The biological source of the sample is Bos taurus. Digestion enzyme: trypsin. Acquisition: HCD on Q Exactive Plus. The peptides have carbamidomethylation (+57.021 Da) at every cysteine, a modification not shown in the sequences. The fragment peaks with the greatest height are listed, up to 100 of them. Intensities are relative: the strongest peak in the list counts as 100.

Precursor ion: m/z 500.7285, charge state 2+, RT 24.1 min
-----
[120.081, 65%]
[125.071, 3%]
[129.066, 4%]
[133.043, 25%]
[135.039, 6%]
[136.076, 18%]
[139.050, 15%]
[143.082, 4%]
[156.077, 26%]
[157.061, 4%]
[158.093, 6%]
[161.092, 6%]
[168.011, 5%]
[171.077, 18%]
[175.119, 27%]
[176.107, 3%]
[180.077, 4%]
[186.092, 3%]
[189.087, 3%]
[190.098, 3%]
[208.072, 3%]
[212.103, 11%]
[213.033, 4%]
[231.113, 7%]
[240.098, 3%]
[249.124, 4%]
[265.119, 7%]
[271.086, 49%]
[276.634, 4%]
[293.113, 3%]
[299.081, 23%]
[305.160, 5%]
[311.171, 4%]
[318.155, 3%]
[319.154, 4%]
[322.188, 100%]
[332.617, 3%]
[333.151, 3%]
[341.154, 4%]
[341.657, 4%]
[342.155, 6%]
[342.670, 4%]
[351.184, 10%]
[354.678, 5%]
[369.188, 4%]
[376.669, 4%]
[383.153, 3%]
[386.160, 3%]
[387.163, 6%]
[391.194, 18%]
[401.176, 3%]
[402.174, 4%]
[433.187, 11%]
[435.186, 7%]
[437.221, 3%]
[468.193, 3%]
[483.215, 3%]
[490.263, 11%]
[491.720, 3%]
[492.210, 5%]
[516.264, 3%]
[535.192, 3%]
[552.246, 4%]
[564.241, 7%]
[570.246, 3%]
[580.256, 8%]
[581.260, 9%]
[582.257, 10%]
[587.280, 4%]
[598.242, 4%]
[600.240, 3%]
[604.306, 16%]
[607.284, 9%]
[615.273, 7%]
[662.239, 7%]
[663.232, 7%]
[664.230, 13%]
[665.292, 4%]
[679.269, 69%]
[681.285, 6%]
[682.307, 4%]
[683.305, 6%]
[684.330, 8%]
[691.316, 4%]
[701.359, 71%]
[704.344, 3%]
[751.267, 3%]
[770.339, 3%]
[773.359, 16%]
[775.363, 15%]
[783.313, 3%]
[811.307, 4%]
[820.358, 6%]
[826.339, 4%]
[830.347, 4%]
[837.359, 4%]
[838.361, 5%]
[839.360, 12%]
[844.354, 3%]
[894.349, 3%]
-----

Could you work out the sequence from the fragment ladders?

Precursor m/z 500.7285, charge 2+, neutral mass 999.442 Da.

y ions in order from the C-terminus, measured from water plus a proton (19.018):
y1 175.119: +156.101 = R
y2 322.188: +147.069 = F
y4 552.246: +230.058 = tentatively D + D
Taking the last y ion from MH+ leaves 448.20 = an unread stretch

b series, reading in from the N-terminus, initial value a proton (1.007):
b2 293.113: +292.106 = possibly E + Y
b4 564.241: +271.128 = possibly D + R
b5 679.269: +115.028 = D
b6 826.339: +147.070 = F
Whole peptide (MH+, less water) minus the last b ion: 156.10 = R

From b 293.113, y 552.246 and the neutral mass: 156.10 = R
From b 564.241, y 552.246 and the neutral mass: 115.03 = D

The steps fix [292.106 Da]RDDFR, where a mass stands for residues that they leave open.

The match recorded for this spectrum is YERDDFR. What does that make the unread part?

YE weighs 292.106, for the gap of 292.106.
Its calculated mass is 999.441 Da, and the precursor gives 999.442.

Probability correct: 95%
Peaks accounted for: 120.08 = immonium F | 136.08 = immonium Y | 158.09 = y1-NH3 | 175.12 = y1 | 265.12 = a2 | 293.11 = b2 | 305.16 = y2-NH3 | 322.19 = y2 | 354.68 = y5²⁺ | 387.16 = int(RDD) | 401.18 = int(ERD) | 491.72 = prec-H2O²⁺ | 552.25 = y4 | 564.24 = b4 | 662.24 = b5-NH3 | 679.27 = b5 | 691.32 = y5-NH3 | 820.36 = y6-NH3 | 826.34 = b6